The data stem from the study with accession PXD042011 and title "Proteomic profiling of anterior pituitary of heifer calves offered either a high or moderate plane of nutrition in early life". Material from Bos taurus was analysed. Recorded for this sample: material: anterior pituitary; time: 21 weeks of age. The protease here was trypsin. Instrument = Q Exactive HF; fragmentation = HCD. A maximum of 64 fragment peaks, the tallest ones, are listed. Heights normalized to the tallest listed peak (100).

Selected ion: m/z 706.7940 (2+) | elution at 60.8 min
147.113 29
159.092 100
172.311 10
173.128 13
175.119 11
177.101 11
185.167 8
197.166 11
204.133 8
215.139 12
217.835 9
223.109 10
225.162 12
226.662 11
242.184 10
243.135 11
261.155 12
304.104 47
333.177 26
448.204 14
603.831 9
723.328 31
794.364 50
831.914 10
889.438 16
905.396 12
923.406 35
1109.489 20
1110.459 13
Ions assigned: 147.11 (y1); 333.18 (y3); 448.20 (y4); 723.33 (y6); 794.36 (y7); 923.41 (y8); 1109.49 (y9); 905.40 (y8-H2O); 159.09 (immonium W)
ID: DGMWEAFQDGEK
Assignment confidence: 99%
Chemical formula: C61H85N15O22S
Calculated mass: 1411.5714 Da
Error: +1.4 ppm
Explained intensity: 55%
Cleavages seen: 7 of 11
Protein match: Neuronal pentraxin 2 (NPTX2, A0AAA9SAB8)
Position in protein: 342-353
Measured neutral mass: 1411.573 Da
Order taken from the database: D1-M3, F7-Q8, G10-E11